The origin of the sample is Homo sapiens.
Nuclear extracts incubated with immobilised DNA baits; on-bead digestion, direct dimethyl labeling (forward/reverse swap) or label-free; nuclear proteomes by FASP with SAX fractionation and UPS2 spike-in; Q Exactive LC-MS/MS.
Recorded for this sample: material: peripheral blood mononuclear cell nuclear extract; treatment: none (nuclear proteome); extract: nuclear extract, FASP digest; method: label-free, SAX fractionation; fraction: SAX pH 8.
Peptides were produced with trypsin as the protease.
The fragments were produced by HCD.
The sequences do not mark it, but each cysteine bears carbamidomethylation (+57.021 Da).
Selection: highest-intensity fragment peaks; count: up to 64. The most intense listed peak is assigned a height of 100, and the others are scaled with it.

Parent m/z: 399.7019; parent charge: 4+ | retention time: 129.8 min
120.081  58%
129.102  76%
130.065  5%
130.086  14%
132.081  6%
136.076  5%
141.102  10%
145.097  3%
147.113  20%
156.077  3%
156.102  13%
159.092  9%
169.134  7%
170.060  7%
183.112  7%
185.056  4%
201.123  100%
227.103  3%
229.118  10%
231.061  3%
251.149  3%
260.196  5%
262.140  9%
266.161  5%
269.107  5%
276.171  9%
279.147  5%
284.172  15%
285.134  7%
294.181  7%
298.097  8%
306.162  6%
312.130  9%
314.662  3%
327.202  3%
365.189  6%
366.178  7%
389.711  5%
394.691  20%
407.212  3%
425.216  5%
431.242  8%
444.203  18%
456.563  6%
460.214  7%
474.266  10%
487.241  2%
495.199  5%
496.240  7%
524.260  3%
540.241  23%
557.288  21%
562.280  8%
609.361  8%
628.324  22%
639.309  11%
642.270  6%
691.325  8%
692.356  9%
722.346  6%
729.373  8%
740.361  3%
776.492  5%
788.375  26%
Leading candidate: DISSHLDVTALCHK (prob. 0.99)
PTMs: only the fixed ones | Theoretical neutral mass: 1594.7773 Da | Precursor mass error: +0.7 ppm | Explained intensity: 51% | Observed mass: 1594.778 Da | Residues whose order the peaks leave open: D1-I2, S3-H5, L6-V8
Peak assignments: y1-18 = 129.102, y1-17 = 130.086, y1 = 147.113, a2 = 201.123, b2 = 229.118, y2-18 = 266.161, y4(2+) = 279.147, y2 = 284.172, SSH internal = 312.130, y5(2+) = 314.662, y6(2+) = 365.189, HLD internal = 366.178, ISSH internal = 425.216, y3 = 444.203, y12(3+) = 456.563, b5 = 540.241, y4 = 557.288, y5 = 628.324, y6 = 729.373